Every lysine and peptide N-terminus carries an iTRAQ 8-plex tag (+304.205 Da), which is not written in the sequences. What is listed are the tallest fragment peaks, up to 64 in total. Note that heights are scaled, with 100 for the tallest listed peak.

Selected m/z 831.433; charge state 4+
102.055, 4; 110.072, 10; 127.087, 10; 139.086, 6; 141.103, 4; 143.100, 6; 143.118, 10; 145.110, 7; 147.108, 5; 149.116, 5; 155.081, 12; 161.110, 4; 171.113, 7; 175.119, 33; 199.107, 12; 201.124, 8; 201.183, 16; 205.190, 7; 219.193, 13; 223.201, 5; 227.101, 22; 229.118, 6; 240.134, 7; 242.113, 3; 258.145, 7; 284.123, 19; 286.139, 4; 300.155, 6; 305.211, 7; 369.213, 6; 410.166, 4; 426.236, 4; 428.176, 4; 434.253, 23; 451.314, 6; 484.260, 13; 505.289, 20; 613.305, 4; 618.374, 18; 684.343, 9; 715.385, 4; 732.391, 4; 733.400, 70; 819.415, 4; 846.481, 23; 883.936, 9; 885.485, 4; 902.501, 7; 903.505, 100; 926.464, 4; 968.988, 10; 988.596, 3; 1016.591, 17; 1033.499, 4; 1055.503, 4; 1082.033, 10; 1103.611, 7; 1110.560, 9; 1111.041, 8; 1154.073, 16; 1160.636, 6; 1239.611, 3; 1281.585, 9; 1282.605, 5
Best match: EALDLGISGPEGIEISRPEELEAEATHR, near certain, 99%
Mods: only the fixed ones | Formula: C135[13C]7H232N39[15N]O51 | Theoretical neutral mass: 3321.6995 Da | Bonds covered: 20 of 27 | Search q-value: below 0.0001 | Measured neutral mass: 3321.703 Da
Ions assigned: immonium E 102.055, immonium H 110.072, internal-GP-CO 127.087, internal-LG-CO 143.118, internal-GP 155.081, internal-LG 171.113, y1+ 175.119, internal-PE-CO 199.107, internal-IS 201.124, internal-PE 227.101, internal-LD 229.118, internal-GIS-H2O 240.134, internal-SGP 242.113, internal-GIS 258.145, internal-GPE 284.123, internal-DLG 286.139, internal-ALD 300.155, intact tag 305.211, b1+ 434.253, y4+ 484.260, b2+ 505.289, y5+ 613.305, b3+ 618.374, y6+ 684.343, b4-H2O+ 715.385, b4+ 733.400, y14++ 819.415, b5+ 846.481, y15++ 883.936, b6-H2O+ 885.485, b6+ 903.505, y8+ 926.464, y17++ 968.988, a7+ 988.596, b7+ 1016.591, y18++ 1033.499, y9+ 1055.503, y19++ 1082.033, b8+ 1103.611, y20++ 1110.560, y21++ 1154.073, b9+ 1160.636, y11+ 1281.585

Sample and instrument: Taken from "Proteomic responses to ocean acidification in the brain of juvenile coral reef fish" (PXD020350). The biological material was derived from Acanthochromis polyacanthus. Recorded for this sample: material: whole brain; time: juvenile, 5 weeks old; extract: protein, tryptic peptides, SCX fractionated; mixed channels: control and elevated CO2 (short-term, long-term, inter-generational) for sensitive and tolerant parental phenotypes. Peptides were generated by digestion with trypsin. Which instrument? Q Exactive HF.